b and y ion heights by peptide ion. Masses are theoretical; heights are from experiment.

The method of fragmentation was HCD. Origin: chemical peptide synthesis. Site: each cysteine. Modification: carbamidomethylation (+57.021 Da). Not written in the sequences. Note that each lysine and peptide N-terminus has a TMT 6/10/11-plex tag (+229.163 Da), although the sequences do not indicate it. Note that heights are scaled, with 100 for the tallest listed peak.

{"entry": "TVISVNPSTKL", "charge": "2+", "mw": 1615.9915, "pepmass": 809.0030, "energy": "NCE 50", "ions": [[331.2179, 100, "b1"], [430.2863, 63, "b2"], [489.3598, 9, "y2"], [543.3704, 29, "b3"], [590.4075, 5, "y3"], [630.4024, 26, "b4"], [677.4395, 2, "y4"], [729.4708, 3, "b5"], [774.4922, 8, "y5"], [843.5137, 3, "b6"]]}

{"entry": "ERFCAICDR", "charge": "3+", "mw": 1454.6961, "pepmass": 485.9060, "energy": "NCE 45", "ions": [[175.1190, 100, "y1"], [258.1606, 17, "b2(2+)"], [290.1459, 11, "y2"], [331.6948, 4, "b3(2+)"], [359.2128, 20, "b1"], [411.7101, 20, "b4(2+)"], [447.2287, 14, "b5(2+)"], [450.1765, 38, "y3"], [503.7707, 4, "b6(2+)"], [515.3139, 2, "b2"], [549.2526, 3, "y8(2+)"], [563.2606, 24, "y4"], [583.7860, 1, "b7(2+)"], [634.2977, 26, "y5"], [641.2995, 3, "b8(2+)"], [662.3823, 9, "b3"], [794.3284, 16, "y6"], [822.4130, 7, "b4"], [893.4501, 6, "b5"], [941.3968, 11, "y7"]]}

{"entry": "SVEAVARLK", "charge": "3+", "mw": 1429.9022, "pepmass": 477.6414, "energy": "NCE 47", "ions": [[317.2022, 42, "b1"], [323.2341, 2, "y3(2+)"], [358.7527, 3, "y4(2+)"], [376.2757, 62, "y1"], [408.2869, 2, "y5(2+)"], [416.2707, 44, "b2"], [443.8054, 10, "y6(2+)"], [471.7821, 6, "b7(2+)"], [489.3598, 41, "y2"], [508.3267, 4, "y7(2+)"], [528.3242, 1, "b8(2+)"], [545.3132, 100, "b3"], [557.8609, 2, "y8(2+)"], [616.3503, 67, "b4"], [715.4188, 17, "b5"], [786.4559, 7, "b6"], [815.5665, 1, "y5"], [886.6036, 3, "y6"], [1015.6461, 3, "y7"]]}

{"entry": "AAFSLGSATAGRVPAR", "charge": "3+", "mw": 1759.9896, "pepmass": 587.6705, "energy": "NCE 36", "ions": [[175.1190, 100, "y1"], [301.2073, 30, "b1"], [343.2088, 30, "y3"], [363.7221, 9, "y7(2+)"], [372.2444, 22, "b2"], [414.2459, 9, "y8(2+)"], [442.2773, 22, "y4"], [449.7645, 4, "y9(2+)"], [493.2805, 4, "y10(2+)"], [519.3129, 26, "b3"], [521.7913, 9, "y11(2+)"], [578.3333, 17, "y12(2+)"], [606.3448, 74, "b4"], [621.8493, 17, "y13(2+)"], [655.3998, 4, "y6"], [660.3671, 26, "b12(2+)"], [695.3835, 22, "y14(2+)"], [709.9013, 9, "b13(2+)"], [719.4290, 22, "b5"], [726.4370, 4, "y7"], [730.9020, 39, "y15(2+)"], [758.4277, 13, "b14(2+)"], [776.4504, 35, "b6"], [793.9462, 61, "b15(2+)"], [827.4846, 4, "y8"], [863.4824, 22, "b7"], [934.5195, 13, "b8"], [1035.5673, 4, "b9"], [1042.5752, 9, "y11"]]}

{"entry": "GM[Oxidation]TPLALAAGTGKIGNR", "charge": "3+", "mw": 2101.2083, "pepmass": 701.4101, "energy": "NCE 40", "ions": [[175.1190, 34, "y1"], [287.1917, 18, "b1"], [289.1619, 4, "y2"], [346.1833, 14, "y3"], [434.2271, 8, "b2"], [437.2770, 8, "y6(2+)"], [459.2674, 10, "y4"], [487.8009, 4, "y7(2+)"], [516.3116, 12, "y8(2+)"], [535.2748, 30, "b3"], [551.8301, 14, "y9(2+)"], [587.3487, 17, "y10(2+)"], [643.8907, 14, "y11(2+)"], [679.4093, 18, "y12(2+)"], [735.9514, 6, "y13(2+)"], [745.4116, 18, "b5"], [784.4777, 100, "y14(2+)"], [816.4487, 29, "b6"], [835.0015, 12, "y15(2+)"], [873.5468, 14, "y6"], [907.5341, 2, "b15(2+)"], [929.5328, 7, "b7"], [964.5556, 2, "b16(2+)"], [974.5944, 15, "y7"], [1000.5699, 4, "b8"], [1031.6160, 45, "y8"], [1071.6069, 2, "b9"], [1102.6531, 50, "y9"], [1173.6902, 57, "y10"], [1286.7742, 26, "y11"], [1357.8113, 18, "y12"], [1470.8954, 6, "y13"], [1567.9481, 12, "y14"]]}